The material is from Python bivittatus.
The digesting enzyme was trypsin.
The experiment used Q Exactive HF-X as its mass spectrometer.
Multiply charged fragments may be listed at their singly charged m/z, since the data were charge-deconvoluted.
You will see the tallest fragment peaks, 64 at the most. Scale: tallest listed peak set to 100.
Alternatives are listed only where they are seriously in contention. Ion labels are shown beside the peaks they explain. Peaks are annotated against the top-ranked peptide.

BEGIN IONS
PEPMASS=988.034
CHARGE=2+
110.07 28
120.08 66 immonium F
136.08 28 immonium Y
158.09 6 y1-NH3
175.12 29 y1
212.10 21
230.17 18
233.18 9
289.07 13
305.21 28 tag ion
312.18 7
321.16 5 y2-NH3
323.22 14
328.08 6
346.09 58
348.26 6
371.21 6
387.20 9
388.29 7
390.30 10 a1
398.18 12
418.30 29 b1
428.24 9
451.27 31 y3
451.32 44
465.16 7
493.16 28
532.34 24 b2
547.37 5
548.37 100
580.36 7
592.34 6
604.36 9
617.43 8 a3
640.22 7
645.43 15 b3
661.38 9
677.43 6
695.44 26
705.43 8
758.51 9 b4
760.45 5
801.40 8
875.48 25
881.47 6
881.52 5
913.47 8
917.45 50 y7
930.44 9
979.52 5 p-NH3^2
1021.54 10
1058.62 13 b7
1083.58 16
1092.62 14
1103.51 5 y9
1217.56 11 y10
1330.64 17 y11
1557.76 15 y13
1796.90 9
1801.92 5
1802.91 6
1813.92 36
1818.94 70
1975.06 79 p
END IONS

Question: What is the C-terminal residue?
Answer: Arginine [R].

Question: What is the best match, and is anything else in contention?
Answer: (tmtpro)-LNILNADFGFDLYR - 0.99

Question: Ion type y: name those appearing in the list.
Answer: y1, y3, y7, y9, y10, y11 and y13.

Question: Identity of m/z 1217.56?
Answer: mz=1217.56; ion=y10; description=the last 10 residues (NADFGFDLYR), charge 1+

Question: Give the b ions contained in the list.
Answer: b1, b2, b3, b4 and b7.

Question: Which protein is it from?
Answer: Heparin cofactor 2 (SERPIND1, A0A9F2R8N1), residues 122 to 135.